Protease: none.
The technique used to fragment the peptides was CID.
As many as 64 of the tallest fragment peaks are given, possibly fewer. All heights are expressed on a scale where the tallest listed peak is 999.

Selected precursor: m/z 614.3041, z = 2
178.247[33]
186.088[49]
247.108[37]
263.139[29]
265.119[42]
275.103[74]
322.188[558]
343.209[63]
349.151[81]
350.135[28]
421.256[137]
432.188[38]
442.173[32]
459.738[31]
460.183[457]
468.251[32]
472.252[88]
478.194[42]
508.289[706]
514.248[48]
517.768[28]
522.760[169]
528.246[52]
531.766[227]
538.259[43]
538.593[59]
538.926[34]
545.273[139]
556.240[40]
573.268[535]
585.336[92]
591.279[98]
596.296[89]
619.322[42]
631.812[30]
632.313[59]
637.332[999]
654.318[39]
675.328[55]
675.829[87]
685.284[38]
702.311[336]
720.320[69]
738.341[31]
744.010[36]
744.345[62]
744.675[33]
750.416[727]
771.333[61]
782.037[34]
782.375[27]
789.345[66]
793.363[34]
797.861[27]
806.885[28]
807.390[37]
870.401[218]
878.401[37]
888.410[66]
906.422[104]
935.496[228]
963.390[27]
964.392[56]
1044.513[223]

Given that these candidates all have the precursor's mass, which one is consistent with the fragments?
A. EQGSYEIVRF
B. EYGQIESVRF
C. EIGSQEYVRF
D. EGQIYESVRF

Final answer: B, EYGQIESVRF. Matched b and y ions by option: 4 for A, 13 for B, 4 for C and 8 for D.

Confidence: almost certain, 99%
Ions assigned: y2 = 322.188, y3 = 421.256, y4 = 508.289, y5 = 637.332, y6 = 750.416, y8 = 935.496, y8++ = 468.251, b3 = 350.135, b4 = 478.194, b5 = 591.279, b6 = 720.320, b8 = 906.422, b9++ = 531.766, y5-H2O = 619.322, y8-NH3++ = 459.738, b2-H2O = 275.103, b4-H2O = 460.183, b5-H2O = 573.268, b6-H2O = 702.311, b7-H2O = 789.345, b8-H2O = 888.410, b9-H2O = 1044.513, b9-H2O++ = 522.760, a2 = 265.119, GQ internal = 186.088, SVR internal = 343.209, YGQ internal = 349.151, ESVR internal = 472.252